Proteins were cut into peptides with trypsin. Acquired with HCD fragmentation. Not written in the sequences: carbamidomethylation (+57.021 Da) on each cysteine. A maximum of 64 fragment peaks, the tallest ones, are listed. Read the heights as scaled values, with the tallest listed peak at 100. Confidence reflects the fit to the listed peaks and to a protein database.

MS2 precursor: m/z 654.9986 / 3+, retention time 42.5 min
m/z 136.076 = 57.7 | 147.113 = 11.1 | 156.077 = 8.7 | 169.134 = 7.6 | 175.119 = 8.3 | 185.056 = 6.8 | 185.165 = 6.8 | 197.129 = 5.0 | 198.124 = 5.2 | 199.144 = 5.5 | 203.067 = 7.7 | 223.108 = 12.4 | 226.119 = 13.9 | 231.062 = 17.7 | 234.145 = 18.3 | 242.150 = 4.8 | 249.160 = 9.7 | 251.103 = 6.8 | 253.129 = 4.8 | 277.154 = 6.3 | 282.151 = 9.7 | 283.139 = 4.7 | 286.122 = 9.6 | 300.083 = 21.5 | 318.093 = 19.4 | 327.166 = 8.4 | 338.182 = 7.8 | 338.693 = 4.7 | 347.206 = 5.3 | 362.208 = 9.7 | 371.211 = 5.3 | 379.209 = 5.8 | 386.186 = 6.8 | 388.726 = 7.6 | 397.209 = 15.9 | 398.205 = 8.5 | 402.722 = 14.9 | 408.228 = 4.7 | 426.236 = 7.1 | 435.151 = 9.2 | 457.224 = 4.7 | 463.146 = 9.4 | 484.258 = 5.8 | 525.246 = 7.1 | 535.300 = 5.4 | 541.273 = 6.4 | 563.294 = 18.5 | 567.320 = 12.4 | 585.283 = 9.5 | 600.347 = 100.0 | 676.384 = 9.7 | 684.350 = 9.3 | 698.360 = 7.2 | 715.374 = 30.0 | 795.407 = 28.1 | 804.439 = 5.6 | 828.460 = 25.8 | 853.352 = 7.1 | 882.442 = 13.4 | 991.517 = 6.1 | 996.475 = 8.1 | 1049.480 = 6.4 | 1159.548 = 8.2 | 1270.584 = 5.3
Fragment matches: y(1) +K 147.113, y(2) +S 234.145, y(3) +Y 397.209, y(5) +GL 567.320, y(6) +M 698.360, y(7) +P 795.407, y(7) 2+ 398.205, y(8) +S 882.442, y(9) +N 996.475, y(10) +Y 1159.548, b(2) +PQ 226.119, b(3) +T 327.166, b(4) +V 426.236, b(5) +H 563.294, b(5) 2+ 282.151, b(6) +L 676.384, b(6) 2+ 338.693, b(7) +Q 804.439, b(7) 2+ 402.722, b(8) 2+ +Y 484.258, b(9) 2+ +N 541.273, y(11)-NH3 1270.584, b(4)-H2O 408.228, a(2) 198.124, a(5) 535.300, int(YS-CO) 223.108, int(LQ) 242.150, int(LY-CO) 249.160, int(YS) 251.103, int(LY) 277.154, int(PMG) 286.122, int(TVH) 338.182, int(HLQ) 379.209, immonium Y 136.076
Best candidate: PQTVHLQYNSPMGLYSK (confidence 0.99)
Modified residues: none; Elemental formula: C88H135N23O26S; Share of listed intensity explained: 50%; Backbone bonds with an ion: 14 of 16; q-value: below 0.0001; Precursor neutral mass: 1961.974 Da